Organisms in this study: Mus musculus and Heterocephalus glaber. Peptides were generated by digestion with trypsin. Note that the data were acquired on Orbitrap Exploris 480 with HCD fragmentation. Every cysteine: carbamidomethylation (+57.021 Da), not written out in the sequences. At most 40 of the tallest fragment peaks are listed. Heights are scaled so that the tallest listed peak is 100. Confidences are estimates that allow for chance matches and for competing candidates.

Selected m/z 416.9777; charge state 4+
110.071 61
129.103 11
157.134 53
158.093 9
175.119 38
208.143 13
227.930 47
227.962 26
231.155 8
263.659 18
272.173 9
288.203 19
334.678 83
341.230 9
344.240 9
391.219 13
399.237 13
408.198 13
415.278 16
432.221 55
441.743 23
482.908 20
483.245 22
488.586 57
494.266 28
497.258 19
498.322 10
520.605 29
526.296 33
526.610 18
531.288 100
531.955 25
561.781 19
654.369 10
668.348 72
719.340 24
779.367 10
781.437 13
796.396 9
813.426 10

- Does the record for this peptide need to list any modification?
  No modification to report.

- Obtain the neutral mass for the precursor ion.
  Applying (m/z − 1.00728) × 4 yields 1663.882 Da.

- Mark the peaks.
  175.12 (y1 +R), 432.22 (y3 +QE), 531.29 (y4 +V), 668.35 (y5 +H), 334.68 (y5++), 781.44 (y6 +L), 391.22 (y6++), 441.74 (y7++ +T), 494.27 (y12+++), 531.96 (y13+++ +I), 341.23 (b3 +AIR), 263.66 (b5++ +GQ), 654.37 (b6 +Q), 158.09 (y1-NH3), 497.26 (y8-H2O++), 561.78 (y9-NH3++), 157.13 (a2), 110.07 (Imm-H)

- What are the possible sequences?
  1. AIRGQQETLHVQER (99%)

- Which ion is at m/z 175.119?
  It is y1 at m/z 175.119: the last residue (R), charge 1+.